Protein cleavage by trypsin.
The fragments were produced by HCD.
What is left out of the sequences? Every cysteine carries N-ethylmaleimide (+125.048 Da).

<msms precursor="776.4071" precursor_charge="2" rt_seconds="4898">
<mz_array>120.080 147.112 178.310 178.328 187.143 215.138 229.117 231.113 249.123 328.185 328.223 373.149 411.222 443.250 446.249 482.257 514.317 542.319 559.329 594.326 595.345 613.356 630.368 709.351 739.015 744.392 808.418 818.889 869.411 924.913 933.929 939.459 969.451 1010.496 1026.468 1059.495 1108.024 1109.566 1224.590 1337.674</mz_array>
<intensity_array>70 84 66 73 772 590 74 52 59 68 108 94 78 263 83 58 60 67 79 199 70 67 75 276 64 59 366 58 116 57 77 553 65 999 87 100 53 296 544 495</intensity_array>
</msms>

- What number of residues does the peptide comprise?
  Residue count: 14.

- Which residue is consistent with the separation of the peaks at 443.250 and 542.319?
  The gap comes to 99.069. The residue that fits is valine (V), residue mass 99.068.

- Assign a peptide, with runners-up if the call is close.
  TLLDVAMVDGNYLK 0.99

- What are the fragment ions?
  {"y1": 147.11, "a2": 187.14, "b2": 215.14, "internal LD": 229.12, "internal LDV": 328.19, "b3": 328.22, "b4": 443.25, "b5": 542.32, "y5": 594.33, "b6-H2O": 595.35, "b6": 613.36, "y6": 709.35, "b7": 744.39, "y7": 808.42, "y8": 939.46, "y9": 1010.50, "y10": 1109.57, "y11": 1224.59, "y12": 1337.67}

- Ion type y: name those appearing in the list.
  y1, y5, y6, y7, y8, y9, y10, y11 and y12.

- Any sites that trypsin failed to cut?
  It has none.

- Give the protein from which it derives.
  Sec7 guanine nucleotide exchange factor (AAT19DRAFT_10321, A0A2T0A0G0, Rhodotorula toruloides), residues 1323 to 1336 (shared; other genes: 3).